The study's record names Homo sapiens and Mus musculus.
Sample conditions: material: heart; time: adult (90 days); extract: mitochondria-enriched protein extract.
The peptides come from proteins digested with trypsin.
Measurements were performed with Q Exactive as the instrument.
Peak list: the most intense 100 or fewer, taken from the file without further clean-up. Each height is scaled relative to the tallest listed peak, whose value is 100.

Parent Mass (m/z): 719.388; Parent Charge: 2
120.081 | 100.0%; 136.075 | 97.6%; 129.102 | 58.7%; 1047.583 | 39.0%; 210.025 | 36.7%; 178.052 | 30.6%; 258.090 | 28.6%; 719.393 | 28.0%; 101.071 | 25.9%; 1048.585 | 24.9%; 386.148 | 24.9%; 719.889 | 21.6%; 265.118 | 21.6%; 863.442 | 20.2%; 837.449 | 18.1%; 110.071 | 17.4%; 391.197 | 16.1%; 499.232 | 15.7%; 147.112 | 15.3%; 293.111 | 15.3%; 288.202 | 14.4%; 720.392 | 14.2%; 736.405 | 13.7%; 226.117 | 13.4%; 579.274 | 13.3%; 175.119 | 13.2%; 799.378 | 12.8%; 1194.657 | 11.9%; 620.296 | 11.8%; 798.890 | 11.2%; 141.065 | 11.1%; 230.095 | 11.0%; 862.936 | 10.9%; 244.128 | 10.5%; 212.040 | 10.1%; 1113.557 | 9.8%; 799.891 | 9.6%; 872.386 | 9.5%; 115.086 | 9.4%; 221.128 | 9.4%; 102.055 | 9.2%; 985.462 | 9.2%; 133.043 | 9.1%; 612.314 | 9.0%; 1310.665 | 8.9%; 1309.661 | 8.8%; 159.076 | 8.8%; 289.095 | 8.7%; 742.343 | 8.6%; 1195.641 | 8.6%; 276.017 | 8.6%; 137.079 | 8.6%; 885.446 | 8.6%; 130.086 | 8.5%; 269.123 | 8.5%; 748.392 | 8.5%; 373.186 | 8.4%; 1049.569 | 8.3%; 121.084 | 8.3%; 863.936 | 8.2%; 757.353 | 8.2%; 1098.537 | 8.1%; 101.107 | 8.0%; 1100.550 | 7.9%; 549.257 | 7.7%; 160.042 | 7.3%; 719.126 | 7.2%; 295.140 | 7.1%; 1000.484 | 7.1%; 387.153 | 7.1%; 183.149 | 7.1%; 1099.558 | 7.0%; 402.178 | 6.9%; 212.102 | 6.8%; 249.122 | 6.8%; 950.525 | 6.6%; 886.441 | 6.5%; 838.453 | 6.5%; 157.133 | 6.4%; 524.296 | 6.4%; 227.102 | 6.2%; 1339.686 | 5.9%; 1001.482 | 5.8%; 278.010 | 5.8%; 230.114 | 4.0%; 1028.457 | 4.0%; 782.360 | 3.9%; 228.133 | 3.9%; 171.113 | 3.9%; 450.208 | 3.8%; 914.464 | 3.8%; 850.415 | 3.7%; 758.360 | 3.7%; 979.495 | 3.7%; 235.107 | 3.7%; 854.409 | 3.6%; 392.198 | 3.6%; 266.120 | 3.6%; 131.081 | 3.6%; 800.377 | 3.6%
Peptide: KDFPLTGYVELR
Probability correct: 99%
Formula: C67H104N16O19
Calculated mass: 1436.7664 Da
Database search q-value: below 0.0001
From protein: NADH dehydrogenase [ubiquinone] iron-sulfur protein 3, mitochondrial (Ndufs3, Q9DCT2)
Precursor neutral mass: 1436.761 Da
Annotation: 175.12: y1 | 288.20: y2 | 736.41: y6 | 837.45: y7 | 950.53: y8 | 1047.58: y9 | 524.30: y9++ | 1194.66: y10 | 1309.66: y11 | 244.13: b2 | 391.20: b3 | 226.12: b2-H2O | 227.10: b2-NH3 | 373.19: b3-H2O | 101.11: a1 | 719.39: precursor++ | 102.06: immonium E | 120.08: immonium F | 136.08: immonium Y | 121.08: immonium F isotope | 137.08: immonium Y isotope | 392.20: b3 isotope | 719.89: precursor++ isotope | 720.39: precursor++ 2nd isotope | 838.45: y7 isotope | 1048.59: y9 isotope | 1310.67: y11 isotope
Probably mixed in: KYESAYGTQFTPC(+57.02)QLLLDHANNSSK, 4+, precursor 718.84. Ions: 147.11: y1 | 579.27: b5 | 620.30: y6 | 742.34: b6 | 757.35: y7 | 872.39: y8 | 1339.69: y12